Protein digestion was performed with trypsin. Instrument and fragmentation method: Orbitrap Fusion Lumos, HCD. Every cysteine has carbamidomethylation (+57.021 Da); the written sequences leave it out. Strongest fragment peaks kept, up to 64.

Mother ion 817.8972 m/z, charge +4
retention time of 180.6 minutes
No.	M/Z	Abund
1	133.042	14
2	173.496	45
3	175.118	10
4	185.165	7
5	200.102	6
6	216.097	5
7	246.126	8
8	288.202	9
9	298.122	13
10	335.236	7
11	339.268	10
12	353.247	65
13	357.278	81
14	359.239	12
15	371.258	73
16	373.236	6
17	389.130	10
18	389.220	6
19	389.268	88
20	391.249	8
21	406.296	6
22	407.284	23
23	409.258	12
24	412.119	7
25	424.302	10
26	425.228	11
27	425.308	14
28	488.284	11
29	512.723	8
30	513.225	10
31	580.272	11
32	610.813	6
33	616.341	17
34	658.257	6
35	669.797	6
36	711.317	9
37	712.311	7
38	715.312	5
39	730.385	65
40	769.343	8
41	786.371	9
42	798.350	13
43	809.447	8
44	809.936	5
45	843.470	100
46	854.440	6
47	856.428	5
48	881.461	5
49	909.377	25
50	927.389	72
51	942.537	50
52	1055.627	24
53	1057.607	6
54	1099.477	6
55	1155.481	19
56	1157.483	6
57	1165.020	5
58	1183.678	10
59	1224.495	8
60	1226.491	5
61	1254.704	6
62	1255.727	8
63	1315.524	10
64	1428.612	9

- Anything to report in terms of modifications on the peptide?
  Yes, the peptide is modified: acetylation on the N-terminus.

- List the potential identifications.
  1. [Acetyl]-ASEIHMSEPMCLIENTEAQLVINQEALR 99%

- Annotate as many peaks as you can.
  y1 175.118
y2 288.202
y3 359.239
y4 488.284
y5 616.341
y6 730.385
y7 843.470
y8 942.537
y9 1055.627
y10 1183.678
y11 1254.704
b5 580.272
b6 711.317
b7 798.350
b8 927.389
b9^2 512.723
b10 1155.481
b11 1315.524
b11^2 658.257
b12 1428.612
b8-18 909.377
internal AQ 200.102
internal NT 216.097
internal PMC 389.130
immonium C(cam) 133.042

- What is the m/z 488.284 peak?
  It is y4 at m/z 488.284: the last 4 residues (EALR), charge 1+.

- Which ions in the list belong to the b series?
  b5, b6, b7, b8, b9, b10, b11 and b12.